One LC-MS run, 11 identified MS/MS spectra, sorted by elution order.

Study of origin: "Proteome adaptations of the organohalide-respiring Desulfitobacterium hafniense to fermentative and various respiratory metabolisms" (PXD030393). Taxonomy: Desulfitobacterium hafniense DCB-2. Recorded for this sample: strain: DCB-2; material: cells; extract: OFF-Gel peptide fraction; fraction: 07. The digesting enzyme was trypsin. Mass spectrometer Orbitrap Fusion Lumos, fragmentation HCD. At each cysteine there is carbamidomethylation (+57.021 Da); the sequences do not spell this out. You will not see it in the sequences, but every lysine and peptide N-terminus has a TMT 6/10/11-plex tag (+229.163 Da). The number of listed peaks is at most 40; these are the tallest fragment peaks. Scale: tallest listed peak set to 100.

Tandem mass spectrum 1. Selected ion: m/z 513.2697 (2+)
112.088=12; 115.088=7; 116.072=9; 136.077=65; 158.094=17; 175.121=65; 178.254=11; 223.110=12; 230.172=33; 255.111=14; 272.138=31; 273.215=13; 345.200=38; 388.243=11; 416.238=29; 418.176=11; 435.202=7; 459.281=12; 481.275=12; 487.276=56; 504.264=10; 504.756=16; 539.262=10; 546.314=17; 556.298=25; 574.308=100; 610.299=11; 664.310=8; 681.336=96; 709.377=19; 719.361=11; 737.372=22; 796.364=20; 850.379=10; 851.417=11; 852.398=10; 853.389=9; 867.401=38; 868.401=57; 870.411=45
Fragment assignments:
175.121 y1 +R
539.262 y4 +SYN
610.299 y5 +A
681.336 y6 +A
345.200 b1 +D
416.238 b2 +A
487.276 b3 +A
574.308 b4 +S
737.372 b5 +Y
851.417 b6 +N
158.094 y1-NH3
272.138 y2-NH3
435.202 y3-NH3
664.310 y6-NH3
556.298 b4-H2O
719.361 b5-H2O
388.243 a2
459.281 a3
546.314 a4
709.377 a5
504.264 precursor-H2O++
504.756 precursor-NH3++
112.088 R-NH3 immonium
136.077 Y immonium
230.172 tag ion
Interpretation: DAASYNR
Confidence in the match: 0.99
Precursor error: +10.5 ppm
Protein match: Penicillin-binding protein 2 (Dhaf_4348, B8FVF1)

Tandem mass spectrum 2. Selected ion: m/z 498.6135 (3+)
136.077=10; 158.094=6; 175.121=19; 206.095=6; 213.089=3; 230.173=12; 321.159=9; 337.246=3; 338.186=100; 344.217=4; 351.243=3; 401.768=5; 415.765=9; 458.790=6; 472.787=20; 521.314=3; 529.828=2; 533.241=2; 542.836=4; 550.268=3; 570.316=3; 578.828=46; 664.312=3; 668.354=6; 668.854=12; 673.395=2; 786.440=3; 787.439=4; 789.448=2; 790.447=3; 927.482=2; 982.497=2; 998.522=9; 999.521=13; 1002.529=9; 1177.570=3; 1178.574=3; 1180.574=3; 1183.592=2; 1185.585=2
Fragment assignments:
175.121 y1 +R
338.186 y2 +Y
550.268 y4 +PD
664.312 y5 +N
344.217 b1 +N
351.243 b2++ +K
415.765 b3++ +E
472.787 b4++ +N
521.314 b5++ +P
578.828 b6++ +D
158.094 y1-NH3
321.159 y2-NH3
533.241 y4-NH3
570.316 b6-NH3++
213.089 internal-PD
136.077 Y immonium
230.173 tag ion
Interpretation: NKENPDYR
Confidence in the match: 0.99
Precursor error: +9.8 ppm
Protein match: Aspartyl/glutamyl-tRNA(Asn/Gln) amidotransferase subunit B (gatB, B8FXM2)

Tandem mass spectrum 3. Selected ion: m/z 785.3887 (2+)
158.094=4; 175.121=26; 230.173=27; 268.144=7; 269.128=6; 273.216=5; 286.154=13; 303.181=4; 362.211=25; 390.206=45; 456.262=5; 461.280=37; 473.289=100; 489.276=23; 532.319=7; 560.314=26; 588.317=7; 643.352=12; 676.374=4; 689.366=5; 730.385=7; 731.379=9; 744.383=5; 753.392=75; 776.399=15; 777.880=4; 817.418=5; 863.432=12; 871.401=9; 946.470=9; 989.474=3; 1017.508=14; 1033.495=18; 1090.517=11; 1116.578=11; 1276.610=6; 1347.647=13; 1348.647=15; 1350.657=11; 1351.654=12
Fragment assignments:
175.121 y1 +R
303.181 y2 +Q
473.289 y4 +GL
588.317 y5 +D
689.366 y6 +T
776.399 y7 +S
863.432 y8 +S
390.206 b1 +C
489.276 b2 +V
560.314 b3 +A
158.094 y1-NH3
286.154 y2-NH3
456.262 y4-NH3
946.470 y9-CH4SO
1017.508 y10-CH4SO
1116.578 y11-CH4SO
643.352 b4-CH4SO
730.385 b5-CH4SO
817.418 b6-CH4SO
1033.495 b8-CH4SO
1090.517 b9-CH4SO
362.211 a1
461.280 a2
532.319 a3
753.392 precursor-CH4SO++
230.173 tag ion
Interpretation: CVAM(ox)SSTDGLQR
Confidence in the match: 0.99
Precursor error: +8.8 ppm
Protein match: ATP synthase subunit beta (atpD, B8FZ34)

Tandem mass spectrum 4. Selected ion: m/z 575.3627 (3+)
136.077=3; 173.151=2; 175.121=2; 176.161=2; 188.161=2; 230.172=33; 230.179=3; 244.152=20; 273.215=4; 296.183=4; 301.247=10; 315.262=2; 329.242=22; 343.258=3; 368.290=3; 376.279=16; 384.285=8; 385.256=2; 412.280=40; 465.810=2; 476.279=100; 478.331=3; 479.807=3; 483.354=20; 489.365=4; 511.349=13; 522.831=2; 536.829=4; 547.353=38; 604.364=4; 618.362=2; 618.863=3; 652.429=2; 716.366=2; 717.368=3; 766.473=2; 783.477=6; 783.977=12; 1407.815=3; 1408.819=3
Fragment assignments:
376.279 y1 +K
489.365 y2 +L
652.429 y3 +Y
766.473 y4 +N
343.258 b1 +L
479.807 b4++ +KEE
536.829 b5++ +N
618.362 b6++ +Y
315.262 a1
136.077 Y immonium
230.172 tag ion
618.863 b6++ 13C
Interpretation: LKEENYLK
Confidence in the match: 0.90
Precursor error: +10.1 ppm
Protein match: protein adenylyltransferase (Dhaf_1130, B8FZW6)

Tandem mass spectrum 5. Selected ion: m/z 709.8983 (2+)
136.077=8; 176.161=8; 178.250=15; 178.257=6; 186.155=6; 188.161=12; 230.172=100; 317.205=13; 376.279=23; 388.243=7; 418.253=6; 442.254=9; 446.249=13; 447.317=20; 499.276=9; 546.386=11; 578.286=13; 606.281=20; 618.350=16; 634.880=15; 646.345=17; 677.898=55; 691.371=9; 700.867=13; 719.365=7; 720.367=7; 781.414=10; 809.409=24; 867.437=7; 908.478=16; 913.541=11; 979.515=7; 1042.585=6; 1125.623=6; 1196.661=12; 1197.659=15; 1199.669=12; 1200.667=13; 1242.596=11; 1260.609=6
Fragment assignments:
376.279 y1 +K
447.317 y2 +A
546.386 y3 +V
913.541 y6 +GFY
1042.585 y7 +E
442.254 b2-CH4SO
499.276 b3-CH4SO
646.345 b4-CH4SO
809.409 b5-CH4SO
908.478 b6-CH4SO
979.515 b7-CH4SO
677.898 precursor-CH4SO++
136.077 Y immonium
230.172 tag ion
Interpretation: M(ox)EGFYVAK
Confidence in the match: 0.90
Precursor error: +9.8 ppm
Protein match: DNA binding domain protein, excisionase family (Dhaf_4561, B8FWR4)

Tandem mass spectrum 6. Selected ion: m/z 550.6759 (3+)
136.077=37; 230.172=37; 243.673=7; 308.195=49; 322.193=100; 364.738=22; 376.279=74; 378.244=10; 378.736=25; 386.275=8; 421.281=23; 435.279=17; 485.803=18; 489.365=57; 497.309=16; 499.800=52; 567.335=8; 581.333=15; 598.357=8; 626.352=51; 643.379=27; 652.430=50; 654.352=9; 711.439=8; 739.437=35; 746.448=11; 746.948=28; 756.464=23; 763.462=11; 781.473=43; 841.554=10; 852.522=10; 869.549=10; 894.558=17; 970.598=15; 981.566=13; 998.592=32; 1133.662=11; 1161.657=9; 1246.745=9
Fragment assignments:
376.279 y1 +K
489.365 y2 +L
652.430 y3 +Y
781.473 y4 +E
894.558 y5 +I
386.275 b1 +R
643.379 b3 +QE
322.193 b3++
756.464 b4 +I
378.736 b4++
869.549 b5 +I
435.279 b5++
998.592 b6 +E
499.800 b6++
1161.657 b7 +Y
581.333 b7++
763.462 y4-H2O
1246.745 y8-H2O
497.309 b2-NH3
626.352 b3-NH3
739.437 b4-NH3
852.522 b5-NH3
981.566 b6-NH3
841.554 a5
970.598 a6
1133.662 a7
136.077 Y immonium
230.172 tag ion
Interpretation: RQEIIEYLK
Confidence in the match: 0.99
Precursor error: +8.5 ppm
Protein match: Methyltransferase FkbM family (Dhaf_4179, B8FTU5)

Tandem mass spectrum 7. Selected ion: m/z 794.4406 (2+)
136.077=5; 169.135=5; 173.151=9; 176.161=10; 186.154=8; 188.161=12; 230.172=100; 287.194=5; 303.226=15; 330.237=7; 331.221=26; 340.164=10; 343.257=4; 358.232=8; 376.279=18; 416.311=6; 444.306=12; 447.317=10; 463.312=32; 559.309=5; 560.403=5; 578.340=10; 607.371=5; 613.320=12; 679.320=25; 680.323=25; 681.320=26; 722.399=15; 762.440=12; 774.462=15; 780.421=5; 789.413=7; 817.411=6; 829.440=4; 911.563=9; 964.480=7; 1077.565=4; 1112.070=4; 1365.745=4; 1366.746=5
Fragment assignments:
376.279 y1 +K
447.317 y2 +A
560.403 y3 +L
911.563 y6 +GFF
358.232 b1 +Q
613.320 b4-CH4SO
817.411 b6-CH4SO
964.480 b7-CH4SO
1077.565 b8-CH4SO
330.237 a1
762.440 precursor-CH4SO++
230.172 tag ion
Interpretation: QGM(ox)DGFFLAK
Confidence in the match: 0.90
Precursor error: +8.4 ppm
Protein match: 16S rRNA (cytosine(967)-C(5))-methyltransferase (Dhaf_3851, B8FS79)

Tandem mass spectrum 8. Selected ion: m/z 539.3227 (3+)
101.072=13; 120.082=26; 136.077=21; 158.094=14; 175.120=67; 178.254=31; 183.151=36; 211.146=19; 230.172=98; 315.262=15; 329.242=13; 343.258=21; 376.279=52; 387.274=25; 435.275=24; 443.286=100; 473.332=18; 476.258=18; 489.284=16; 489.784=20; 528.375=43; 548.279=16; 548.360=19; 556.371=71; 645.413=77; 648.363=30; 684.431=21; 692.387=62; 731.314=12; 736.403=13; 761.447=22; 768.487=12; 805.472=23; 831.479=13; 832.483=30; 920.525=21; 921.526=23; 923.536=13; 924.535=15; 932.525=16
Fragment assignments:
175.120 y1 +R
435.275 y3 +LF
548.360 y4 +I
645.413 y5 +P
831.479 y7 +GE
932.525 y8 +T
329.242 b1 +V
443.286 b3 +GG
556.371 b4 +I
684.431 b5 +Q
158.094 y1-NH3
528.375 a4
101.072 Q immonium
120.082 F immonium
230.172 tag ion
Interpretation: VGGIQTGEPILFR
Confidence in the match: 0.99
Precursor error: +10.3 ppm
Protein match: inorganic diphosphatase (Dhaf_1515, B8FP42)
Likely interfering peptide: LFSDLVR (2+), giving y3 387.274, b4 692.387, y6 736.403, b5 805.472

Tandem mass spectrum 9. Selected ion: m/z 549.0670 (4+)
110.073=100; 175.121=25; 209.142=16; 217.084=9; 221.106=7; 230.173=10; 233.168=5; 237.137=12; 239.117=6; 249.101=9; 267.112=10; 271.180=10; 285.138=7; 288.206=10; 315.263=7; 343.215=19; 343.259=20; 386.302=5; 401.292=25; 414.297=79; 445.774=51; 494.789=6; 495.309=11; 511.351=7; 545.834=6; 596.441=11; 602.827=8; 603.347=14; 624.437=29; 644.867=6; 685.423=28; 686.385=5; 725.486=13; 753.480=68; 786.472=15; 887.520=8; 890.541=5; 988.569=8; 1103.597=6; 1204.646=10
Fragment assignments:
175.121 y1 +R
288.206 y2 +L
401.292 y3 +I
685.423 y5 +HF
343.215 y5++
786.472 y6 +T
887.520 y7 +T
988.569 y8 +T
494.789 y8++
1103.597 y9 +D
1204.646 y10 +T
602.827 y10++
343.259 b1 +L
414.297 b2 +A
511.351 b3 +P
624.437 b4 +L
753.480 b5 +E
890.541 b6 +H
445.774 b6++
495.309 b7++ +V
545.834 b8++ +T
603.347 b9++ +D
271.180 y2-NH3
644.867 b10-H2O++
315.263 a1
386.302 a2
596.441 a4
725.486 a5
209.142 internal-HV-CO
217.084 internal-TD
221.106 internal-TH-H2O
237.137 internal-HV
239.117 internal-TH
249.101 internal-EH-H2O
267.112 internal-EH
285.138 internal-HF
110.073 H immonium
230.173 tag ion
Interpretation: LAPLEHVTDTTTHFILR
Confidence in the match: 0.99
Precursor error: +10.6 ppm
Protein match: Transcriptional regulator, AsnC family (Dhaf_2404, B8FTJ8)

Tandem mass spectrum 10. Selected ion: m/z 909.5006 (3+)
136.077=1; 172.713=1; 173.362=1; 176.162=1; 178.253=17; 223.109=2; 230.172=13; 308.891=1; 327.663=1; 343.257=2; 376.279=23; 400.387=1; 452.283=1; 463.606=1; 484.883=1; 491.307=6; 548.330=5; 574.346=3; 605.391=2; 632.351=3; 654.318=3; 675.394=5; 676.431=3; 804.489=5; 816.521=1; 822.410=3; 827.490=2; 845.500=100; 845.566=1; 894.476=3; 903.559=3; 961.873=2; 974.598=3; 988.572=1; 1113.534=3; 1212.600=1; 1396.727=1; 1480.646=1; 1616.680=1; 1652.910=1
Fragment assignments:
376.279 y1 +K
816.521 y6
988.572 y8 +GD
654.318 b3 +TYC
822.410 b5 +PA
1113.534 b8 +FSG
1212.600 b9 +V
1396.727 b11 +LA
136.077 Y immonium
230.172 tag ion
Interpretation: TYCPAFSGVLALGTAGDNGVGIK
Confidence in the match: 0.90
Precursor error: +10.4 ppm
Protein match: Succinate dehydrogenase (Dhaf_0773, B8FWV1)

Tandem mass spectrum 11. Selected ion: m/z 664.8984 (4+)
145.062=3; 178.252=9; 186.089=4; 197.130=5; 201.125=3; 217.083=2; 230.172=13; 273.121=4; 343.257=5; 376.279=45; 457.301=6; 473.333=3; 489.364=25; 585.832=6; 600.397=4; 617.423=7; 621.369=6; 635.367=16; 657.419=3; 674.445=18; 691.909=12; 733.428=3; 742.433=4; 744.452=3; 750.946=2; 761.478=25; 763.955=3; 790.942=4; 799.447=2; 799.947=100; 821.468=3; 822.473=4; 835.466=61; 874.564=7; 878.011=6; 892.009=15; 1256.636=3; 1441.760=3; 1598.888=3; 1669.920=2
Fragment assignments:
376.279 y1 +K
489.364 y2 +I
617.423 y3 +Q
674.445 y4 +G
761.478 y5 +S
874.564 y6 +L
343.257 b1 +I
457.301 b2 +N
585.832 b8++
635.367 b9++ +V
691.909 b10++ +L
742.433 b11++ +T
1598.888 b12 +D
799.947 b12++
1669.920 b13 +A
835.466 b13++
892.009 b14++ +I
600.397 y3-NH3
657.419 y4-NH3
744.452 y5-NH3
822.473 b5-NH3
733.428 b11-H2O++
790.942 b12-H2O++
145.062 internal-SG
186.089 internal-GQ
201.125 internal-LS
217.083 internal-TD
273.121 internal-SGQ
230.172 tag ion
Interpretation: INPERPFSVLTDAILSGQIK
Confidence in the match: 0.99
Precursor error: +10.5 ppm
Protein match: Carbon monoxide dehydrogenase (Dhaf_2798, B8FXA3)